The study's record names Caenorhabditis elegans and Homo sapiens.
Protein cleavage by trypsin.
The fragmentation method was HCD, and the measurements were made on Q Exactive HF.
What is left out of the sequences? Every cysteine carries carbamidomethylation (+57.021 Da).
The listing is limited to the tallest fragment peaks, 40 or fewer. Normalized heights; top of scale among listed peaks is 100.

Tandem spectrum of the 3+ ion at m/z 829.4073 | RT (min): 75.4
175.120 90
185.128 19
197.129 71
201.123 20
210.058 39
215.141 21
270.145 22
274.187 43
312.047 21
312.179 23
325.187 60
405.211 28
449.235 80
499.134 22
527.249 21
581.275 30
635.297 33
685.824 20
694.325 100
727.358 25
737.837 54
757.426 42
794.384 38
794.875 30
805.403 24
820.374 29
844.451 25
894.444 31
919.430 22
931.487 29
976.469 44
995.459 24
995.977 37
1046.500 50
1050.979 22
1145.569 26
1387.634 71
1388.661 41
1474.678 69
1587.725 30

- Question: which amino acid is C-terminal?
  R, arginine.

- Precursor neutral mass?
  Computed: 2485.200 Da. Method: (m/z − 1.00728) × 3.

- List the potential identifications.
  TAPVQSDTVISPENAGNGLADHHR
Conf.: confident, 99%

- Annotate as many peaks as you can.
  y1+ (175.120) | int. LA (185.128) | int. PV (197.129) | int. TV (201.123) | b3+ (270.145) | y2+ (312.179) | int. PVQ (325.187) | y3+ (449.235) | y11++ (581.275) | y5+ (635.297) | y13-NH3++ (685.824) | y13++ (694.325) | y14++ (737.837) | y15++ (794.384) | y7+ (805.403) | y17++ (894.444) | y9+ (976.469) | y19++ (995.459) | y20-NH3++ (1050.979) | y13+ (1387.634) | y14+ (1474.678)

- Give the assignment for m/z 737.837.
  You are looking at y14++ at m/z 737.837, which corresponds to the last 14 residues (SPENAGNGLADHHR), charge 2+.